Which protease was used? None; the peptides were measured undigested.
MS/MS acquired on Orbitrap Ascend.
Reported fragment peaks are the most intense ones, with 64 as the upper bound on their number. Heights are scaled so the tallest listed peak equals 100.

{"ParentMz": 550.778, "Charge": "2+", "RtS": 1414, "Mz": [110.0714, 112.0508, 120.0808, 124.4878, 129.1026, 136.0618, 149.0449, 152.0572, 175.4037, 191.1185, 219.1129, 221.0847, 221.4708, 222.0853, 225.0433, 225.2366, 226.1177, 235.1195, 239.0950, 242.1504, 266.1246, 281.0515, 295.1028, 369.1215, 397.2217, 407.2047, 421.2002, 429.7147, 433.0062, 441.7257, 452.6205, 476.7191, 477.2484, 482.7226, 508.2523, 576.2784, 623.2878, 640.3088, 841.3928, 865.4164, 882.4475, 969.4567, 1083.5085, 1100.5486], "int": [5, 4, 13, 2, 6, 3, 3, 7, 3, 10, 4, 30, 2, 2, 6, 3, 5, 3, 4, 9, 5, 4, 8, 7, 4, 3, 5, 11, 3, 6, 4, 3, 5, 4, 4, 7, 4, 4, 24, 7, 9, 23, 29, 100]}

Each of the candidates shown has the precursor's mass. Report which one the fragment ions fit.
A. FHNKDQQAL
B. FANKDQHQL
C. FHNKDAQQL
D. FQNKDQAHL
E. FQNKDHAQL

Final answer: B, FANKDQHQL. Tally of matched b and y ions: 2 for A, 10 for B, 4 for C, 2 for D and 4 for E.

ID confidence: confident, 99%
Peak labels: 110.07 = imm(H); 120.08 = imm(F); 191.12 = a2; 219.11 = b2; 242.15 = y2-H2O; 397.22 = y3; 421.20 = b7++; 441.73 = y7++; 476.72 = b8-NH3++; 477.25 = y8++; 508.25 = y4-NH3; 576.28 = b5; 623.29 = y5-NH3; 640.31 = y5; 841.39 = b7; 865.42 = y7-NH3; 882.45 = y7; 969.46 = b8; 1100.55 = parent